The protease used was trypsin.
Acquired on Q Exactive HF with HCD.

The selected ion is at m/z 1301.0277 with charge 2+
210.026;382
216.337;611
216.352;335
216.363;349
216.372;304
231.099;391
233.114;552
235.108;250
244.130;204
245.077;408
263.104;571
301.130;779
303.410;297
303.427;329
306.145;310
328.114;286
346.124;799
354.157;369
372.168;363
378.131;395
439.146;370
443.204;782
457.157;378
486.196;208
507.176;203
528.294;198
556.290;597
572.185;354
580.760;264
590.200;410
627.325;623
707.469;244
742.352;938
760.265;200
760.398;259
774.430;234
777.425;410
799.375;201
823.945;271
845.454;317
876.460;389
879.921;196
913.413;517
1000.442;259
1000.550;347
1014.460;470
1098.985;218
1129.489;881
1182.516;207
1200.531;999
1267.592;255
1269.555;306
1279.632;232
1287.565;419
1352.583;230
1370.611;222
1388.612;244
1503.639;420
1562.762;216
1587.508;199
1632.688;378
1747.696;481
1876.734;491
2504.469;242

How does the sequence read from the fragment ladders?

Taking the precursor at m/z 1301.0277 with its charge of 2+, we get a neutral mass of 2600.041 Da.

Here is the b series, read from the N-terminus and starting from a proton (1.007):
b2 301.130: +300.123 = maybe H + Y, or N + W; order not shown
b3 372.168: +71.038 = A
b4 443.204: +71.036 = A
b5 556.290: +113.086 = L/I
b6 627.325: +71.035 = A
b7 742.352: +115.027 = D
b8 799.375: +57.023 = G
b9 913.413: +114.038 = N
b10 1014.460: +101.047 = T
b11 1129.489: +115.029 = D
b12 1200.531: +71.042 = A
b13 1287.565: +87.034 = S
b14 1388.612: +101.047 = T
b15 1503.639: +115.027 = D
b16 1632.688: +129.049 = E
b17 1747.696: +115.008 = D
b18 1876.734: +129.038 = E
End of the b ladder to MH+ - H2O: 706.30 = a stretch of undetermined residues

Putting the steps together: (300.123 Da)AALADGNTDASTDEDE(706.30 Da). This is not a full sequence. Mass does not tell L from I, so L stands for either.

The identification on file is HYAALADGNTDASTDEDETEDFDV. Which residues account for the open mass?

The gap of 300.123 is HY, calculated 300.122.
The gap of 706.30 is TEDFDV, calculated 706.281.
The peptide's calculated mass is 2600.031 Da.

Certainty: secure
Marked peaks:
1200.531 b12
742.352 b7
1129.489 b11
346.124 internal-TDE
443.204 b4
301.130 b2
627.325 b6
556.290 b5
263.104 internal-DF
233.114 y2
913.413 b9
1876.734 b18
1747.696 b17
1014.460 b10
1503.639 b15
1287.565 b13
245.077 internal-DE
378.131 internal-DFD
231.099 internal-ET
1632.688 b16
354.157 b3-H2O
372.168 b3
306.145 internal-YAA
1269.555 b13-H2O
328.114 internal-TDE-H2O
235.108 internal-YA
1388.612 b14
1370.611 b14-H2O
1182.516 b12-H2O
507.176 internal-EDFD
799.375 b8
528.294 a5